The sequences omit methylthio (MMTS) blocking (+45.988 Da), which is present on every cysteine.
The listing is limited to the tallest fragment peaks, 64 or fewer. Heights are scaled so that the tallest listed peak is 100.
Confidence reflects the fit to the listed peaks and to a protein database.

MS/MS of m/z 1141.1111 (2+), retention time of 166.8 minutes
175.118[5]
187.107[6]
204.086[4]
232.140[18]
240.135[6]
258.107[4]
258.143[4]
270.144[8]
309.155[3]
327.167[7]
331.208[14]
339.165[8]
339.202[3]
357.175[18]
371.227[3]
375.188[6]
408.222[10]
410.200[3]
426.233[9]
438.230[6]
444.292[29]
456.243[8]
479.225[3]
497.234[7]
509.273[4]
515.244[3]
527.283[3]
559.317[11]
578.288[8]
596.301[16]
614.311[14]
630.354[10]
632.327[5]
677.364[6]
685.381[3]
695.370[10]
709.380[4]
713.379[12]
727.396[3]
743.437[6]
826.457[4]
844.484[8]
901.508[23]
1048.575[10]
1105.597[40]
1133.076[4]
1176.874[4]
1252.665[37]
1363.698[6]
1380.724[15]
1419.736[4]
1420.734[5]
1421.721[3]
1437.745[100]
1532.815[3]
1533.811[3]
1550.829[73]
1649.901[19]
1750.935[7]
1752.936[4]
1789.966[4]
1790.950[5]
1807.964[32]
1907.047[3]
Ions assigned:
175.118: y1
232.140: y2
331.208: y3
444.292: y4
559.317: y5
630.354: y6
743.437: y7
1048.575: y10
1105.597: y11
1252.665: y12
1550.829: y15
1649.901: y16
1750.935: y17
1807.964: y18
1907.047: y19
187.107: b2
375.188: b4
632.327: b7
844.484: b9
901.508: b10
1380.724: b14
1437.745: b15
1532.815: y15-H2O
1533.811: y15-NH3
1789.966: y18-H2O
1790.950: y18-NH3
270.144: b3-H2O
357.175: b4-H2O
456.243: b5-H2O
614.311: b7-H2O
713.379: b8-H2O
826.457: b9-H2O
1363.698: b14-NH3
1419.736: b15-H2O
240.135: internal VGT-H2O
258.143: internal VGT
371.227: internal GTVI
1420.734: b15-H2O isotope
Plausible peptides: {"VSTSVGTVIGQFGFGTLADIVGR": "99%"}
Modified residues: none
Formula: C102H165N27O32
Monoisotopic mass: 2280.2114 Da
Share of listed intensity explained: 80%
Bonds covered: 20 of 22
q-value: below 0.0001
Stretches of unproven order: V1-S2, T3-S4

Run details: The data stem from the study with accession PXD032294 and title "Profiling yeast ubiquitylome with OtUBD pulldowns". Sample organism: Saccharomyces cerevisiae. Sample conditions: material: whole cell lysate, affinity pulldown eluate; medium: YPD; time: mid-exponential phase. Proteolytic enzyme: trypsin. Spectra were acquired on Q Exactive.